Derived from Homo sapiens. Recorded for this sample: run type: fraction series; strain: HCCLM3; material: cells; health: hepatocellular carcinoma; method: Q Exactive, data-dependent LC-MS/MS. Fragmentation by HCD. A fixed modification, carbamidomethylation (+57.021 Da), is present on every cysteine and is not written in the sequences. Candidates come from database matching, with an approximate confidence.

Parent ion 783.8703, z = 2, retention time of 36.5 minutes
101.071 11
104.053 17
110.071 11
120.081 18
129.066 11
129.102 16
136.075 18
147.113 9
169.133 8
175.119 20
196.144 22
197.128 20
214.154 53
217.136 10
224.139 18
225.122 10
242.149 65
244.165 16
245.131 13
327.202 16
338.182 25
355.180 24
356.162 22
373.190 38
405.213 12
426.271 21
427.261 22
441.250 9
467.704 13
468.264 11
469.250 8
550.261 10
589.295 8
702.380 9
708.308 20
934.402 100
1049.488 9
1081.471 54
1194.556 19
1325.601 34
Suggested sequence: QIMIFPEGTCTNR
How sure: 99%
Monoisotopic mass: 1565.7330 Da
Matched intensity: 68%
Cleavages seen: 6 of 12
Protein match: Lysophosphatidylcholine acyltransferase 1 (LPCAT1, Q8NF37)
Protein positions: 202-214
Measured neutral mass: 1565.726 Da
Peak assignments: 101.071 -> a1; 104.053 -> Imm-M; 120.081 -> Imm-F; 175.119 -> y1; 214.154 -> a2; 217.136 -> int. IM-CO; 224.139 -> b2-H2O; 225.122 -> b2-NH3; 242.149 -> b2; 245.131 -> int. IM; 355.180 -> b3-H2O; 356.162 -> b3-NH3; 373.190 -> b3; 467.704 -> y8^2+; 468.264 -> b4-H2O; 469.250 -> b4-NH3; 708.308 -> y6; 934.402 -> y8; 1081.471 -> y9; 1194.556 -> y10; 1325.601 -> y11